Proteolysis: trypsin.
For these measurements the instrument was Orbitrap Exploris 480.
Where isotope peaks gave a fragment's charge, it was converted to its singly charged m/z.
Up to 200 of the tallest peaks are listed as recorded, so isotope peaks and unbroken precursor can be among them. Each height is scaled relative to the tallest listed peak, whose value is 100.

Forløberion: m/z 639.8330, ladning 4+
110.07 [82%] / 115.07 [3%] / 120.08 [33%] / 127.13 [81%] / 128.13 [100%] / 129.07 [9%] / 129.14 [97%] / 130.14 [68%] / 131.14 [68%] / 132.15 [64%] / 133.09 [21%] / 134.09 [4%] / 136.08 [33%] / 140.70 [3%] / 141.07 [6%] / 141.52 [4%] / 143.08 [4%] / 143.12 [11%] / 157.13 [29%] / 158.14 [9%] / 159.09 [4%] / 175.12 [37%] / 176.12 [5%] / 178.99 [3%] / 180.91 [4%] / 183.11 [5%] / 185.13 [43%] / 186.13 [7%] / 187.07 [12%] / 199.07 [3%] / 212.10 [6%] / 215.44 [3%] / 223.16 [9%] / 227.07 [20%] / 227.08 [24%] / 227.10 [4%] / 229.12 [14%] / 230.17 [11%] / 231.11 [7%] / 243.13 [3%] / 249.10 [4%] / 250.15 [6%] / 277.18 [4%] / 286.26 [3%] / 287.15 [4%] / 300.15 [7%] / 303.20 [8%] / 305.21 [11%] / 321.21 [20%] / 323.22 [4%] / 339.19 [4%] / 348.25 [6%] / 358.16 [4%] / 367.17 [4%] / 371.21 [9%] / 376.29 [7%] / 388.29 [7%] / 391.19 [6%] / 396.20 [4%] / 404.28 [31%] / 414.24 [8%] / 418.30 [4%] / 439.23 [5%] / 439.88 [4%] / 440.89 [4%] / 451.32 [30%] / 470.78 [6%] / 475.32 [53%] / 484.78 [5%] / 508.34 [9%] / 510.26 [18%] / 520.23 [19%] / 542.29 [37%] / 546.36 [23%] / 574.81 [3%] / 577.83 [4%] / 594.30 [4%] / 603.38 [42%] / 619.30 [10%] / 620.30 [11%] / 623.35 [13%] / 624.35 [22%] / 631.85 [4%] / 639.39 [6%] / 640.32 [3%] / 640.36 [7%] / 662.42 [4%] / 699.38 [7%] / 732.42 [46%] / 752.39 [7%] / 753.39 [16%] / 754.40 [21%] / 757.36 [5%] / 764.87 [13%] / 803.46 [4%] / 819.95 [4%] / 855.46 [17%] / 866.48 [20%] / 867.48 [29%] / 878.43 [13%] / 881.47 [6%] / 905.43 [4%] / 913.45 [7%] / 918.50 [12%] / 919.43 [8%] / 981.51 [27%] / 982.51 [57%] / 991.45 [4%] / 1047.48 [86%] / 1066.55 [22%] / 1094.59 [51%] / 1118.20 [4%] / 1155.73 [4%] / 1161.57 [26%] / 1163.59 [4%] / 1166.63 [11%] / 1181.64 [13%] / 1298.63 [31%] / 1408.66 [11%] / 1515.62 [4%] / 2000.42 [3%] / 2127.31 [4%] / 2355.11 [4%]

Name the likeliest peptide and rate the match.
(tmtpro)-VAAGEAGGITQHIGAYHVETDR
Chance of being right: 99%

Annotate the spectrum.
175.12: y1
391.19: y3
520.23: y4
619.30: y5
919.43: y7
1047.48: y9
404.28: b1
475.32: b2
546.36: b3
603.38: b4
732.42: b5
803.46: b6
1408.66: y12-NH3
376.29: a1
367.17: int(TQH)
110.07: H immonium
136.08: Y immonium
305.21: cleaved tag
127.13: reporter ion
128.13: reporter ion
129.14: reporter ion
130.14: reporter ion
131.14: reporter ion
132.15: reporter ion
176.12: y1 M+1

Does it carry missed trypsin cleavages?
Count: 0.